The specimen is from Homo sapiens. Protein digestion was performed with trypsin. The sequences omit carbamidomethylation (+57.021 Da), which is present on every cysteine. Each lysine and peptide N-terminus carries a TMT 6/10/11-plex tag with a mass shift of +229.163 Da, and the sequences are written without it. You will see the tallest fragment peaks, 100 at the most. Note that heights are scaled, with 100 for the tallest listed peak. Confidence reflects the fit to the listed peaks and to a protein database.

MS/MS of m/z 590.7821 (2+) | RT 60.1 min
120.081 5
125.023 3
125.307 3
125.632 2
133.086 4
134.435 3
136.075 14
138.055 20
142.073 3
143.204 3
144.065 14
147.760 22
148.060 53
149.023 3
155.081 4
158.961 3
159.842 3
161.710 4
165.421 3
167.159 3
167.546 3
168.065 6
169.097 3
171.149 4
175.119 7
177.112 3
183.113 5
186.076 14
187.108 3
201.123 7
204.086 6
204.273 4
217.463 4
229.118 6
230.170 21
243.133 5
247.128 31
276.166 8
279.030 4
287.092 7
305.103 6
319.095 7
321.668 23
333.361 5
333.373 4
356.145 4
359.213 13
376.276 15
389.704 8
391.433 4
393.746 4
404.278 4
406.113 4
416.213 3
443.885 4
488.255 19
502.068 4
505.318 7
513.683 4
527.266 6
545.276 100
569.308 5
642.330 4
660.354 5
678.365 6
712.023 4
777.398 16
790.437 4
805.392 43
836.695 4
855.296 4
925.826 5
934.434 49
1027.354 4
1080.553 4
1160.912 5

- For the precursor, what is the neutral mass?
  1179.550 Da, found by subtracting 1.00728 from the m/z and multiplying the difference by 2.

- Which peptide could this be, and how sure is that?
  EEGPYEVE - almost certain

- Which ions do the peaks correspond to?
  545.276: b3
148.060: y1
934.434: b6
805.392: b5
247.128: y2
230.170: whole tag
488.255: b2
777.398: a5
136.075: imm. Y
359.213: b1
527.266: b3-H2O
229.118: y2-H2O
642.330: b4
155.081: GP internal